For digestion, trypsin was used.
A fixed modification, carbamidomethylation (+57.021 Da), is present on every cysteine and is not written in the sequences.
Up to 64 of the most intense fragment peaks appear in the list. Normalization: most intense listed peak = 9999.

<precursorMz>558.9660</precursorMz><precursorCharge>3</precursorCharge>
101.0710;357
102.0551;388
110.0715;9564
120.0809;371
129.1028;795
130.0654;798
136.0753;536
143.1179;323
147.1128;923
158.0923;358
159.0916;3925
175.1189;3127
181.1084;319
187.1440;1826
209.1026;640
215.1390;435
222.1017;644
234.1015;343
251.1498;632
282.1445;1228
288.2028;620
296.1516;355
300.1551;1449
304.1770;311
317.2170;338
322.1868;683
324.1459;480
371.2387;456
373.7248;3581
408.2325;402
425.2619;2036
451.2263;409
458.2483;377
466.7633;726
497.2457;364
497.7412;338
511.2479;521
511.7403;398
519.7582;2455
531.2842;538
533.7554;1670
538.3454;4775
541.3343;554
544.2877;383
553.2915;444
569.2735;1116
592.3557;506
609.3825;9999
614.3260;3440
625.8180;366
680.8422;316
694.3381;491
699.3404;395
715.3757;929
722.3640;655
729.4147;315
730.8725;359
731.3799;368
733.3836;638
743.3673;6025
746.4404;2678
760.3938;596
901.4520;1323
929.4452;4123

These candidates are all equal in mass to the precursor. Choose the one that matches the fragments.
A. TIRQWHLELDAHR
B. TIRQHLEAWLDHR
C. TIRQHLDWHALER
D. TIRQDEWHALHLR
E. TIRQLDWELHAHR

Answer: D, TIRQDEWHALHLR. Matched b and y ions stand at 4 for A, 4 for B, 4 for C, 18 for D and 4 for E.

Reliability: firm, 99%
What each peak is: imm Q 101.07, imm E 102.06, imm H 110.07, y1-NH3 158.09, imm W 159.09, y1 175.12, internal HA-CO 181.11, a2 187.14, internal HA 209.10, b2 215.14, internal LH 251.15, y2 288.20, internal WH-CO 296.15, internal HAL 322.19, internal WH 324.15, b3 371.24, y6++ 373.72, y3-NH3 408.23, y3 425.26, y7-NH3++ 458.25, y7++ 466.76, y8++ 531.28, b8++ 533.76, y4 538.35, precursor-NH3+++ 553.29, b9++ 569.27, y5-NH3 592.36, y5 609.38, b5 614.33, b10++ 625.82, a6 715.38, y11-NH3++ 722.36, y6-NH3 729.41, y11++ 730.87, y11++ M+1 731.38, b6 743.37, y6 746.44, a7 901.45, b7 929.45